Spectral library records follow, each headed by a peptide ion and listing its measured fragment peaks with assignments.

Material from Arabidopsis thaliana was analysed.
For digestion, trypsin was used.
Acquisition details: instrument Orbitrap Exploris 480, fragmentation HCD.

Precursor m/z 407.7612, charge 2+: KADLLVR
(120.081, 8)
(129.102, 30)
(130.086, 9)
(136.075, 8)
(141.102, 10)
(143.117, 5)
(147.112, 14)
(155.118, 14)
(158.092, 3) y1-NH3
(169.133, 3)
(171.112, 2)
(173.128, 3)
(175.119, 17) y1
(183.113, 14) b2-NH3
(185.164, 23)
(186.123, 4)
(197.128, 4)
(200.139, 71) b2
(201.122, 3)
(204.134, 6)
(211.106, 3)
(213.159, 6)
(226.119, 3)
(228.134, 10)
(230.149, 2)
(234.144, 4)
(244.093, 3)
(251.101, 3)
(257.160, 2) y2-NH3
(258.144, 5)
(261.155, 6)
(274.187, 2) y2
(275.171, 4)
(285.153, 3)
(294.147, 4)
(294.183, 2)
(304.159, 2)
(343.234, 2)
(345.179, 2)
(356.193, 16)
(362.203, 2)
(384.151, 2)
(390.198, 3)
(391.196, 7)
(401.174, 5)
(418.203, 9)
(442.302, 2)
(475.286, 2)
(491.244, 7)
(500.353, 2) y4
(506.300, 3)
(531.285, 9)
(571.282, 3)
(585.339, 2)
(586.316, 7)
(588.308, 100)
(603.349, 7)
(604.328, 11)
(615.381, 4) y5
(686.423, 8) y6
(701.393, 3)
(702.408, 4)
(711.377, 15)
(717.409, 3)
Probability correct: 95%